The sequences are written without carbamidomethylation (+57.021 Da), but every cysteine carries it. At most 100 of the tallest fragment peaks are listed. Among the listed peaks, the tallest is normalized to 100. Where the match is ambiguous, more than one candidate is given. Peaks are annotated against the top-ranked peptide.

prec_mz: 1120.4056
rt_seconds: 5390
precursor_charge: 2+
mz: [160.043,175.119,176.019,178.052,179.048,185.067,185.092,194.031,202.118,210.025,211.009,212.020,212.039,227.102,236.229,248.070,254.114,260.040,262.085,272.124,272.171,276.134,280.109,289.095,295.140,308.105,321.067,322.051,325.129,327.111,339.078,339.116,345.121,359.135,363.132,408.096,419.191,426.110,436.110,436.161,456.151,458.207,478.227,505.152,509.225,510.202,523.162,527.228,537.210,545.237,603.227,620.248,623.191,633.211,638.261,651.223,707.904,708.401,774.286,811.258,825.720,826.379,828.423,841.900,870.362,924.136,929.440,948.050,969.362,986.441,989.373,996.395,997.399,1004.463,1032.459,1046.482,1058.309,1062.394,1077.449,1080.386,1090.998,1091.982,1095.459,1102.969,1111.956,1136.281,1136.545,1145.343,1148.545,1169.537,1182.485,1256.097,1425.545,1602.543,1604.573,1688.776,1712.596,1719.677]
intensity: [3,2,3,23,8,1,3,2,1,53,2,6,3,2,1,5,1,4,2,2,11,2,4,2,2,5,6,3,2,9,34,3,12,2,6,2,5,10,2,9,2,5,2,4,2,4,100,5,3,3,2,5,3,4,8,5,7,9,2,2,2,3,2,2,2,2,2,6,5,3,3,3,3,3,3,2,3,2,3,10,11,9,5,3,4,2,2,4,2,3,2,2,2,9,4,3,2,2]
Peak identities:
* 179.048 = y1+ +C
* 339.078 = y2+ +C
* 426.110 = y3+ +S
* 523.162 = y4+ +P
* 651.223 = y5+ +Q
* 811.258 = y6+ +C
* 1058.309 = y8+ +SC
* 1145.343 = y9+ +S
* 1602.543 = y13+
* 363.132 = b3+ +TTC
* 510.202 = b4+ +F
* 638.261 = b5+ +Q
* 996.395 = b8+ +PTC
* 1095.459 = b9+ +V
* 1182.485 = b10+ +S
* 321.067 = y2-H2O+
* 408.096 = y3-H2O+
* 505.152 = y4-H2O+
* 633.211 = y5-H2O+
* 1712.596 = y14-H2O+
* 185.092 = b2-H2O+
* 345.121 = b3-H2O+
* 620.248 = b5-H2O+
* 1077.449 = b9-H2O+
* 248.070 = int SC
* 262.085 = int TC
* 276.134 = int FQ
* 280.109 = int CF-CO
* 289.095 = int CQ
* 308.105 = int CF
* 359.135 = int PTC
* 436.161 = int CFQ
* 458.207 = int PTCV
* 537.210 = int TCFQ
* 545.237 = int PTCVS
Peptide call: TTCFQPTCVSSCCQPSCC (prob. 99%)
Theoretical neutral mass: 2238.7931 Da
Error: +1.6 ppm
Share of listed intensity explained: 50%
Residues whose order the peaks leave open: T1-C3, P6-C8, S11-C12

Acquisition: The study covers Homo sapiens and Mus musculus. Digest: trypsin. What were the spectra measured on? Q Exactive.